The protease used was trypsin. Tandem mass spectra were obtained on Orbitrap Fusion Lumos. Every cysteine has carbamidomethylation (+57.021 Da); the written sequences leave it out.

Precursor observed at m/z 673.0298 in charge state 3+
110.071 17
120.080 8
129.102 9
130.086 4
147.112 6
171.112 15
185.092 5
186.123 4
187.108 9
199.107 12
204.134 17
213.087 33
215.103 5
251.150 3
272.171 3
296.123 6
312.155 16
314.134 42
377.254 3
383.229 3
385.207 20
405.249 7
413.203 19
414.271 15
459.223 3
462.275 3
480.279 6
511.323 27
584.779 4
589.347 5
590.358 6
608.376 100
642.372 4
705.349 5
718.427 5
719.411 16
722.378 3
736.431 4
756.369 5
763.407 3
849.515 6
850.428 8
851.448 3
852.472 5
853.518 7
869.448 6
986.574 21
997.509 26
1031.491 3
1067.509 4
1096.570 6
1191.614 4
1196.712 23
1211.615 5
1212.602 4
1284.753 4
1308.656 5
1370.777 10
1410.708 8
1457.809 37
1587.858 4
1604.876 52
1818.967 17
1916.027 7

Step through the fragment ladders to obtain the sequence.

Precursor m/z 673.0298 at 3+ works out to 2016.068 Da neutral mass.

y series, C-terminal residue first, counted from water plus a proton (19.018):
y1 147.112: +128.094 = K
y2 204.134: +57.022 = G
y4 414.271: +210.137 = a gap (could be L/I + P, in either order)
y5 511.323: +97.052 = P
y6 608.376: +97.053 = P
y7 736.431: +128.055 = Q
y8 849.515: +113.084 = L/I
y9 986.574: +137.059 = H
y11 1196.712: +210.138 = a gap (could be L/I + P, in either order)
y13 1370.777: +174.065 = perhaps S + S
y14 1457.809: +87.032 = S
y15 1604.876: +147.067 = F
y17 1818.967: +214.091 = a gap (could be D + V, in either order)
y18 1916.027: +97.060 = P
MH+ exceeds the last y ion by 101.05, corresponding to T

b ions: N-terminus first, starting mass one proton (1.007):
b2 199.107: +198.100 = a gap (could be P + T, in either order)
b3 314.134: +115.027 = D
b4 413.203: +99.069 = V
b 1031.491: +618.288 = residues left unassigned

These singly charged ions give only part of the sequence: TPDVFS<174.065><210.138>HLQPP<210.137>GK. L is written for L/I.

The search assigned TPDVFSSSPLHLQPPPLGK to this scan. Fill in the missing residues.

174.065: SS, 174.064 by calculation
210.138: PL, 210.137 by calculation
210.137: PL, 210.137 by calculation
Total: 2016.068 Da calculated, 2016.068 Da from the precursor.

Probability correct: 99%
Fragment matches: 608.376 y6+ | 1604.876 y15+ | 314.134 b3+ | 1457.809 y14+ | 213.087 int(PD) | 511.323 y5+ | 1196.712 y11+ | 986.574 y9+ | 385.207 a4+ | 413.203 b4+ | 204.134 y2+ | 110.071 imm. H | 1818.967 y17+ | 719.411 y7-NH3+ | 312.155 int(PDV) | 171.112 a2+ | 414.271 y4+ | 199.107 b2+ | 1370.777 y13+ | 129.102 y1-H2O+ | 187.108 y2-NH3+ | 120.080 imm. F | 1916.027 y18+ | 405.249 int(PPPL) | 849.515 y8+ | 147.112 y1+ | 296.123 b3-H2O+ | 215.103 int(DV) | 852.472 y16++ | 705.349 b13++ | 589.347 int(PLHLQ) | 185.092 int(SP) | 736.431 y7+ | 584.779 b11++ | 186.123 y2-H2O+ | 1587.858 y15-NH3+ | 130.086 y1-NH3+ | 642.372 y12++ | 459.223 int(PDVF) | 1031.491 b10+ | 251.150 int(LH)